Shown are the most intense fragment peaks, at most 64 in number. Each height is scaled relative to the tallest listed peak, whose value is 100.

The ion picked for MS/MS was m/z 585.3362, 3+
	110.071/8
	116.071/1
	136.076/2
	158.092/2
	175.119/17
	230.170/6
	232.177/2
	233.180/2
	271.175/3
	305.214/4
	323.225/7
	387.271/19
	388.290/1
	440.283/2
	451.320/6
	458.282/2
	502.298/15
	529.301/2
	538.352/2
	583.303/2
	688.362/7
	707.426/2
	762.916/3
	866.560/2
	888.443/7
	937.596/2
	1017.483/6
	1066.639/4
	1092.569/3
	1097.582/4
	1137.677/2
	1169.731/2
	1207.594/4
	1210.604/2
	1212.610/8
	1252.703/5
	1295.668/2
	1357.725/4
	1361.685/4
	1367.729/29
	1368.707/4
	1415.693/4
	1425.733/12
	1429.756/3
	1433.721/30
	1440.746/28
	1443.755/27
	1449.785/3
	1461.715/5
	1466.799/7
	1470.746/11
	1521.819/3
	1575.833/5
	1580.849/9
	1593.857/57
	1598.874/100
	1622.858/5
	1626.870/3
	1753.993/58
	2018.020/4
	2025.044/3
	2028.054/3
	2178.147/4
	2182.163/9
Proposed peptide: [TMTpro]-K[TMTpro]EAEADDVLR - secure, 99%
Chemical formula: C63[13C]14H130N16[15N]4O25 | Precursor mass error: +0.0 ppm | Matched intensity: 31% | Cleavages seen: 9 of 9 | Precursor neutral mass: 1752.987 Da
Peak labels: 158.092 -> y1-NH3, 175.119 -> y1, 271.175 -> y2-NH3, 305.214 -> cleaved tag, 387.271 -> y3, 502.298 -> y4, 688.362 -> y6, 866.560 -> b2, 888.443 -> y8, 937.596 -> b3, 1017.483 -> y9, 1066.639 -> b4, 1137.677 -> b5, 1252.703 -> b6, 1367.729 -> b7, 1466.799 -> b8, 1753.993 -> precursor

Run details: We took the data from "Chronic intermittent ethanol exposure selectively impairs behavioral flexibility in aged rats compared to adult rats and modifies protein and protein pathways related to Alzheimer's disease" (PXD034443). Source organism: Rattus norvegicus. Sample conditions: material: hippocampus; time: young adult (8 weeks old at start); tmt mix: ethanol gavage and water gavage rats; fraction: 18. The digesting enzyme was trypsin. The mass spectrometer was Q Exactive HF.